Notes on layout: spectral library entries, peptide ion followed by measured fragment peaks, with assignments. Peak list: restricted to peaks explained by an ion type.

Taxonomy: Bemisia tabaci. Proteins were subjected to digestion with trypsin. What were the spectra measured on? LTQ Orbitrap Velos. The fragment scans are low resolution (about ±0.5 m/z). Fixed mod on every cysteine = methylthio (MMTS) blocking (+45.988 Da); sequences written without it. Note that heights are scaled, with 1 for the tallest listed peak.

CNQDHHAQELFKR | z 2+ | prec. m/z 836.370
	450.36:0.05 y3+
	506.96:0.04 b4+
	514.83:0.07 y8++
	563.30:0.09 y4+
	583.38:0.55 y9++
	616.26:0.05 a5+
	640.84:0.04 y10++
	644.16:0.10 b5+
	645.22:0.04 b5+ iso1
	692.40:0.05 y5+
	696.25:0.08 y11-H2O++ or y11-NH3++
	763.27:0.05 b6-H2O+
	781.23:0.08 b6+
	782.24:0.04 b6+ iso1
	803.43:0.06 y6-NH3+
	820.43:0.16 y6+
	821.40:0.07 y6+ iso1
	827.48:1.00 prec-H2O++
	852.31:0.06 b7+
	891.41:0.38 y7+
	892.45:0.16 y7+ iso1
	1028.42:0.31 y8+
	1029.38:0.11 y8+ iso1
	1109.26:0.06 b9+
	1165.52:0.12 y9+
	1166.49:0.05 y9+ iso1
	1222.38:0.06 b10+
	1280.50:0.04 y10+
	1497.46:0.10 b12+
	1498.40:0.08 b12+ iso1
Estimated confidence: high

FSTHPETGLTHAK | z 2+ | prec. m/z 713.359
	445.35:0.12 a4+
	455.36:0.08 b4-H2O+
	473.24:0.21 b4+
	604.90:0.15 b11++
	626.40:0.16 y6+
	704.47:0.93 prec-H2O++
	935.39:0.08 y9-H2O+
	953.37:1.00 y9+
	954.37:0.36 y9+ iso1
Estimated confidence: very high

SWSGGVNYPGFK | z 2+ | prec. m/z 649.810
	246.20:0.09 a2+
	274.22:0.20 b2+
	448.38:0.32 y4+
	449.38:0.04 y4+ iso1
	457.28:0.05 b5-H2O+
	504.36:0.21 y10-H2O++
	513.11:0.07 y10++
	556.22:0.11 b6-H2O+
	574.19:0.10 b6+
	606.35:0.06 y11++
	611.19:0.13 y5+
	640.85:1.00 prec-H2O++
	688.36:0.04 b7+
	725.33:0.39 y6+
	726.38:0.08 y6+ iso1
	824.41:0.13 y7+
	833.30:0.10 b8-H2O+
	851.41:0.18 b8+
	852.48:0.10 b8+ iso1
	881.37:0.11 y8+
	938.38:0.36 y9+
	939.44:0.11 y9+ iso1
	1025.33:0.97 y10+
	1026.34:0.26 y10+ iso1
Estimated confidence: very high

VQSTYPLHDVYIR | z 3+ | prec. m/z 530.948
	211.11:0.03 b2-NH3+
	228.19:0.06 b2+
	506.93:0.06 y8++
	588.40:0.03 y9++
	638.96:0.08 y10++
	673.54:0.10 y11-H2O++
	682.50:1.00 y11++
	746.55:0.03 y12++
Estimated confidence: very high

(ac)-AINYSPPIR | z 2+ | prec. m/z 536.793
	175.19:0.04 y1+
	227.13:0.06 b2+
	423.91:0.10 y7++
	476.27:0.06 a4+
	480.39:0.40 y8++
	482.40:1.00 y4+
	483.44:0.05 y4+ iso1
	504.26:0.61 b4+
	527.88:0.70 prec-H2O++
	569.33:0.92 y5+
	570.37:0.05 y5+ iso1
	574.20:0.13 b5-NH3+
	591.23:0.69 b5+
	715.37:0.05 y6-NH3+
	732.42:0.27 y6+
	829.49:0.04 y7-NH3+
	846.42:0.19 y7+
Estimated confidence: very high